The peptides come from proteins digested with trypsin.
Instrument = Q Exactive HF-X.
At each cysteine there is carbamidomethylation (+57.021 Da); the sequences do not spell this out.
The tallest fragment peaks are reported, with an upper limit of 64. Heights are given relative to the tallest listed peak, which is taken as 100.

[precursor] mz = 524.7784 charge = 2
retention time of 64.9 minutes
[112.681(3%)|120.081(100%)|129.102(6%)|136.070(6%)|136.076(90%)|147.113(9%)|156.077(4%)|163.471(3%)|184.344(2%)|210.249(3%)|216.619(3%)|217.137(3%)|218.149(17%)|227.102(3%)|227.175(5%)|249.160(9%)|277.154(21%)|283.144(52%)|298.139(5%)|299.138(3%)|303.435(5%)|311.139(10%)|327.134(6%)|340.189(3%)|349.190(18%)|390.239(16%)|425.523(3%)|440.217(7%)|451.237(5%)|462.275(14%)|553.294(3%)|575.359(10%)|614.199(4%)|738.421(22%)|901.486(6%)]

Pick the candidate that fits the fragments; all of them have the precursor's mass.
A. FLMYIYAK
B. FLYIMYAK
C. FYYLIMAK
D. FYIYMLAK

C, i.e. FYYLIMAK. Matches among the b and y ions: 3 for A, 3 for B, 8 for C and 6 for D.

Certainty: 0.99
Annotation: 147.113 (y1), 218.149 (y2), 349.190 (y3), 462.275 (y4), 575.359 (y5), 738.421 (y6), 901.486 (y7), 311.139 (b2), 129.102 (y1-H2O), 283.144 (a2), 227.175 (int. LI), 249.160 (int. YL-CO), 277.154 (int. YL), 299.138 (int. YY-CO), 327.134 (int. YY), 390.239 (int. YLI), 440.217 (int. YYL), 120.081 (imm(F)), 136.076 (imm(Y))